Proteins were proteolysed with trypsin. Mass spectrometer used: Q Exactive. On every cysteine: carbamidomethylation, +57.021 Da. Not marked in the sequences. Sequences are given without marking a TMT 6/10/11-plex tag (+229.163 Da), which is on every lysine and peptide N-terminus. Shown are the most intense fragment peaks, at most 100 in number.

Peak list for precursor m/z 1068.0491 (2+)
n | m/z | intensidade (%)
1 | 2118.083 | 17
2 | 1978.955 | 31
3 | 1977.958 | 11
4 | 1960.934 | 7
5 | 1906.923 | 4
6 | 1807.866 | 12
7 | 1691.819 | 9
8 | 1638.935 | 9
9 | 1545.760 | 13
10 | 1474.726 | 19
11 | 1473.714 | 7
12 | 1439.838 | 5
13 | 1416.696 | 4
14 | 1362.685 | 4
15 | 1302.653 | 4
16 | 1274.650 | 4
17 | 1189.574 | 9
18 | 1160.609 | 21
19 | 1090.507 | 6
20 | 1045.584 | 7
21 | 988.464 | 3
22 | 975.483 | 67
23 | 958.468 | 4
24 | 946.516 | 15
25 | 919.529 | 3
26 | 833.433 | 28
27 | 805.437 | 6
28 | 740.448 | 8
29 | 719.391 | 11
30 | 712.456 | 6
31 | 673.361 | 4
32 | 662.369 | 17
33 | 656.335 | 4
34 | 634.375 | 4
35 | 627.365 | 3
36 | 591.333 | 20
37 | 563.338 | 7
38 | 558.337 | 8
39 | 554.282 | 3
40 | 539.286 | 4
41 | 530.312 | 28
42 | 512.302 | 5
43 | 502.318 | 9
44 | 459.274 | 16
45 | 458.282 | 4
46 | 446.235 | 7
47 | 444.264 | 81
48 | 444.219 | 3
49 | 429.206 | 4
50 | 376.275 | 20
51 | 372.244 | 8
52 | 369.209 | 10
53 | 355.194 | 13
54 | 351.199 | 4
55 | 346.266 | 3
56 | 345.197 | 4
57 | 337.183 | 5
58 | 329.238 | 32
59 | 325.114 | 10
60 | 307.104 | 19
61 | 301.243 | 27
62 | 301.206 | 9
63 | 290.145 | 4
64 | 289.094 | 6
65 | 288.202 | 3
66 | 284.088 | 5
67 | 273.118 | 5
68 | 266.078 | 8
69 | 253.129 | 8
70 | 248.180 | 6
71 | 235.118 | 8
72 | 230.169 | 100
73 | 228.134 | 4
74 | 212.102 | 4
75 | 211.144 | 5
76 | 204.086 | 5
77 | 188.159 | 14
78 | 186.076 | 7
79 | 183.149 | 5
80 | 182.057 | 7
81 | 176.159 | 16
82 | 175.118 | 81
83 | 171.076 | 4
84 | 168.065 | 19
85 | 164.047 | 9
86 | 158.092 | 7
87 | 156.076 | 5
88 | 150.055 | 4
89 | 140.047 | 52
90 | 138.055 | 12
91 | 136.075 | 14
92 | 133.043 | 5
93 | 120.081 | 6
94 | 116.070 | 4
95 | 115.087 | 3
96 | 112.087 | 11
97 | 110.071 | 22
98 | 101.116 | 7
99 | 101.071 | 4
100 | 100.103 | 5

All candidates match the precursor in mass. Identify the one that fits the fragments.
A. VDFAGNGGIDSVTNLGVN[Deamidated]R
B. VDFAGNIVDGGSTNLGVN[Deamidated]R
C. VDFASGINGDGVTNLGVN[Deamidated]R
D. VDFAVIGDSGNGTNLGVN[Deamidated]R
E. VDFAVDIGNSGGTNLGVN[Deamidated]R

The answer is B.

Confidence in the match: 0.99
Explained peaks:
m/z 112.087: immonium R-NH3
m/z 120.081: immonium F
m/z 158.092: y1-NH3
m/z 175.118: y1
m/z 228.134: NI internal
m/z 230.169: tag ion
m/z 273.118: y2-NH3
m/z 290.145: y2
m/z 301.243: a1
m/z 329.238: b1
m/z 429.206: y4-NH3
m/z 444.264: b2
m/z 446.235: y4
m/z 563.338: a3
m/z 591.333: b3
m/z 634.375: a4
m/z 656.335: y6-NH3
m/z 662.369: b4
m/z 673.361: y6
m/z 719.391: b5
m/z 805.437: a6
m/z 833.433: b6
m/z 946.516: b7
m/z 975.483: y10
m/z 1045.584: b8
m/z 1090.507: y11
m/z 1160.609: b9
m/z 1189.574: y12
m/z 1274.650: b11
m/z 1302.653: y13
m/z 1416.696: y14
m/z 1473.714: y15
m/z 1691.819: y17